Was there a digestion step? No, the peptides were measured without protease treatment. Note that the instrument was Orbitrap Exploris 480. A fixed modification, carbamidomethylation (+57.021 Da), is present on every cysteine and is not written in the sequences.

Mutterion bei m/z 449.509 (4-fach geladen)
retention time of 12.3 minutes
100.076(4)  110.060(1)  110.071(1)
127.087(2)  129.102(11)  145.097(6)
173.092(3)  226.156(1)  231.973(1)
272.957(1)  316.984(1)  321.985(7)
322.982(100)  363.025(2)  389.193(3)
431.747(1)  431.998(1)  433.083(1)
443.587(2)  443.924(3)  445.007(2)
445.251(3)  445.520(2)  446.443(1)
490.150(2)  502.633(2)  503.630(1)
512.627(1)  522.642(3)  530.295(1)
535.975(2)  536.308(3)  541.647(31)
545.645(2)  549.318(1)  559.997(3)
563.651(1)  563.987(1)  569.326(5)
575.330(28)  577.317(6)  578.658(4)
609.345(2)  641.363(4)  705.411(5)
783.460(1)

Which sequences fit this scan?
  ATGGVKKPHRYRPGTVA (0.99)

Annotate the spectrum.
{"y10++": 577.317, "y11++ +K": 641.363, "y12++ +K": 705.411, "y13+++ +V": 503.630, "y14++ +G": 783.460, "y14+++": 522.642, "y15+++ +G": 541.647, "y16+++ +T": 575.330, "y16++++": 431.747, "b2+ +AT": 173.092, "b15+++": 536.308, "b16+++ +V": 569.326, "a2+": 145.097, "precursor-H2O++++": 445.007, "precursor-NH3++++": 445.251, "imm H": 110.071, "y16++++ iso1": 431.998}